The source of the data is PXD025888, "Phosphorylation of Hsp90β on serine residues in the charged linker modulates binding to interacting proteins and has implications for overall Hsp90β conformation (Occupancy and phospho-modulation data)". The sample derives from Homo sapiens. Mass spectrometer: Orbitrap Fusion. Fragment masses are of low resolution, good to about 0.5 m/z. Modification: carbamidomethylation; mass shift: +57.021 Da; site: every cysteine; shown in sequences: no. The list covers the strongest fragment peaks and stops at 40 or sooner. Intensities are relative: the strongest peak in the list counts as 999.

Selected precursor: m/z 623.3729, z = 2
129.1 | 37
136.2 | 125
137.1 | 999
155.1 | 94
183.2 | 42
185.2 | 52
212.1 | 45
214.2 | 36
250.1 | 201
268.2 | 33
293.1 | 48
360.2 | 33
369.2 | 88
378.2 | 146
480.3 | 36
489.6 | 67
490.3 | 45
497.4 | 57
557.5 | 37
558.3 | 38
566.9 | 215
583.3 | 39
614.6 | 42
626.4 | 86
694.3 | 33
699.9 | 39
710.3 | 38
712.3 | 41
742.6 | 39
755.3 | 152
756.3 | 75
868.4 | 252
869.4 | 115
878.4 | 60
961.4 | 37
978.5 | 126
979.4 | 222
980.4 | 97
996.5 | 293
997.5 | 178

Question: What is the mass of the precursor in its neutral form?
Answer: The m/z less the proton mass (1.00728), all multiplied by 2, is 1244.731 Da.

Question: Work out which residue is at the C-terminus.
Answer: That is lysine (K).

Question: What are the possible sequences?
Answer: LK(+8.01)QIEEQTIK(+8.01), probability 99%

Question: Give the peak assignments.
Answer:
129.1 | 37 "unassigned"
136.2 | 125 "unassigned"
137.1 | 999 "y1-H2O"
155.1 | 94 "y1"
183.2 | 42 "unassigned"
185.2 | 52 "unassigned"
212.1 | 45 "unassigned"
214.2 | 36 "unassigned"
250.1 | 201 "b2"
268.2 | 33 "y2"
293.1 | 48 "unassigned"
360.2 | 33 "b3-H2O"
369.2 | 88 "y3"
378.2 | 146 "b3"
480.3 | 36 "y4-NH3"
489.6 | 67 "unassigned"
490.3 | 45 "unassigned"
497.4 | 57 "y4"
557.5 | 37 "unassigned"
558.3 | 38 "unassigned"
566.9 | 215 "y9++"
583.3 | 39 "unassigned"
614.6 | 42 "unassigned"
626.4 | 86 "y5"
694.3 | 33 "unassigned"
699.9 | 39 "unassigned"
710.3 | 38 "unassigned"
712.3 | 41 "unassigned"
742.6 | 39 "unassigned"
755.3 | 152 "y6"
756.3 | 75 "y6 iso1"
868.4 | 252 "y7"
869.4 | 115 "y7 iso1"
878.4 | 60 "unassigned"
961.4 | 37 "b8-NH3"
978.5 | 126 "b8"
979.4 | 222 "y8-NH3"
980.4 | 97 "y8-NH3 iso1"
996.5 | 293 "y8"
997.5 | 178 "y8 iso1"